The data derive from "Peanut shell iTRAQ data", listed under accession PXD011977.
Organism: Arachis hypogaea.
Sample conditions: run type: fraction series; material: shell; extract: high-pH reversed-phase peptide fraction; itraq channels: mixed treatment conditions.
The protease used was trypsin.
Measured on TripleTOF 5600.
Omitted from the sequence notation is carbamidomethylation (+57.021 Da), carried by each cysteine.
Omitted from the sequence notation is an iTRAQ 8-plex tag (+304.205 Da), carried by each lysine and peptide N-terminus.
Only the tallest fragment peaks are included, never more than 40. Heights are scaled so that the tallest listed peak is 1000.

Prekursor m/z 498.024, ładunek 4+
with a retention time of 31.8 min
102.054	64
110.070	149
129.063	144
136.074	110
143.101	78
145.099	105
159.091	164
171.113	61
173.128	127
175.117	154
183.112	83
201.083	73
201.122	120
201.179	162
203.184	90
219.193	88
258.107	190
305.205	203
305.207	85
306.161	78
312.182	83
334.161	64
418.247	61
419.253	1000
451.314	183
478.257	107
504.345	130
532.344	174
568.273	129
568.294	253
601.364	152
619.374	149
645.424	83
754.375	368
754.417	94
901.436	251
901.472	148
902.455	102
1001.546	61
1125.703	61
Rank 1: NLSLGAEVFWAGQHR, 0.99
Modifications: only the fixed ones; Formula: C83[13C]7H137N26[15N]O24; Share of listed intensity explained: 61%; Observed mass: 1988.067 Da
Peak labels: 175.117 [y1]; 312.182 [y2]; 568.294 [y5]; 754.375 [y6]; 901.436 [y7]; 419.253 [b1]; 532.344 [b2]; 619.374 [b3]; 601.364 [b3-H2O]; 504.345 [a2]; 171.113 [internal-LG]; 173.128 [internal-LS-CO]; 183.112 [internal-LS-H2O]; 201.122 [internal-LS]; 258.107 [internal-GAE]; 102.054 [imm(E)]; 110.070 [imm(H)]; 159.091 [imm(W)]